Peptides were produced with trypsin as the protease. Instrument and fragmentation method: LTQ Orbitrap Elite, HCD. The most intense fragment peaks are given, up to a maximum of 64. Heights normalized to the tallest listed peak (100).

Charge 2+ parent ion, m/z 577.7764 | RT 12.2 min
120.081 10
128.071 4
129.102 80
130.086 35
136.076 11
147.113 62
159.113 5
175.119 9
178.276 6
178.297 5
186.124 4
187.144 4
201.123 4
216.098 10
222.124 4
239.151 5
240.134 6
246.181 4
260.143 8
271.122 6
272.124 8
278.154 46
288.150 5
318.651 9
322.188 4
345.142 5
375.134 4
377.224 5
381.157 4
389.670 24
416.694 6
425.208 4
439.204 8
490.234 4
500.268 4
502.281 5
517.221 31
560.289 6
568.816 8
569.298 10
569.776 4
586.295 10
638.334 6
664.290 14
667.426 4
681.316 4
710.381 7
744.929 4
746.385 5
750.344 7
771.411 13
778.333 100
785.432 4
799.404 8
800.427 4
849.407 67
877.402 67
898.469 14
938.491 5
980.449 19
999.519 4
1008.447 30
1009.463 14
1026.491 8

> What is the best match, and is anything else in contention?
MRNDFNVMK (prob. 99%)

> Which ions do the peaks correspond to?
imm F: 120.081
y1-H2O: 129.102
y1-NH3: 130.086
y1: 147.113
y2-H2O: 260.143
b2-NH3: 271.122
y2: 278.154
b2: 288.150
y3: 377.224
b6-NH3 2+: 381.157
b6 2+: 389.670
b7 2+: 439.204
b4: 517.221
y5: 638.334
b5: 664.290
b6: 778.333
a7: 849.407
b7: 877.402
a8: 980.449
b8: 1008.447

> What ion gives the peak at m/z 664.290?
At m/z 664.290 the ion is b5, which denotes the first 5 residues (MRNDF), charge 1+.

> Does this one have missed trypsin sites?
Count: 1. Location: after R2.

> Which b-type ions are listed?
b2, b4, b5, b6, b7 and b8.